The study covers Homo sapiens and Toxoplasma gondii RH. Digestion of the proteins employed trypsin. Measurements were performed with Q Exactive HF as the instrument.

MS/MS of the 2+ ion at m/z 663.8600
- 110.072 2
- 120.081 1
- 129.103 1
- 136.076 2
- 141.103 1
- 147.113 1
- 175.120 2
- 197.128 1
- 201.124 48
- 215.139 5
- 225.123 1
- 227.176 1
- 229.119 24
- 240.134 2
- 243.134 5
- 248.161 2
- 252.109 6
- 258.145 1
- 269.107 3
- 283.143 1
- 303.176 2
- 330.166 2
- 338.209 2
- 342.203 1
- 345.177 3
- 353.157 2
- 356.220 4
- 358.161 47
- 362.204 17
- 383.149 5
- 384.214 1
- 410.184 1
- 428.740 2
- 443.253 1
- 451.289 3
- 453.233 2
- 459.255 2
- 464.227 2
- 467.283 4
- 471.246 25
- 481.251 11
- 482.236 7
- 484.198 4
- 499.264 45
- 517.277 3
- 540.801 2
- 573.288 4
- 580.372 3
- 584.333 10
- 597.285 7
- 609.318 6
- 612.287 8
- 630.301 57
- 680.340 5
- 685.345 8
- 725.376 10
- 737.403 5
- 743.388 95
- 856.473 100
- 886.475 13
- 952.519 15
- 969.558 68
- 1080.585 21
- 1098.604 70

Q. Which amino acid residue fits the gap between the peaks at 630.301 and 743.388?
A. Delta = 113.087; match: leucine or isoleucine (L/I) (residue mass 113.084).

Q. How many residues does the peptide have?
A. 11 residues.

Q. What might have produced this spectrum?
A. DIELLLMHNTK, 0.99

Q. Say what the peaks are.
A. 110.072 imm. H, 129.103 y1-H2O, 147.113 y1, 201.124 a2, 215.139 IE-CO internal, 225.123 IE-H2O internal, 227.176 LL internal, 229.119 b2, 243.134 IE internal, 248.161 y2, 252.109 HN internal, 269.107 MH internal, 330.166 a3, 338.209 IEL-H2O internal, 345.177 y3-NH3, 353.157 HNT internal, 356.220 IEL internal, 358.161 b3, 362.204 y3, 383.149 MHN internal, 428.740 y7^2, 443.253 a4, 453.233 b4-H2O, 471.246 b4, 481.251 y4-H2O, 482.236 y4-NH3, 484.198 MHNT internal, 499.264 y4, 540.801 y9-H2O^2, 584.333 b5, 630.301 y5, 725.376 y6-H2O, 743.388 y6, 856.473 y7, 969.558 y8, 1080.585 y9-H2O, 1098.604 y9

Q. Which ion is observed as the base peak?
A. That peak, m/z 856.473, is y7: the last 7 residues (LLMHNTK), charge 1+.

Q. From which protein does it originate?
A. Ribosomal protein L32, putative (BN1205_108820, B6KLD4, Toxoplasma gondii), residues 83 to 93.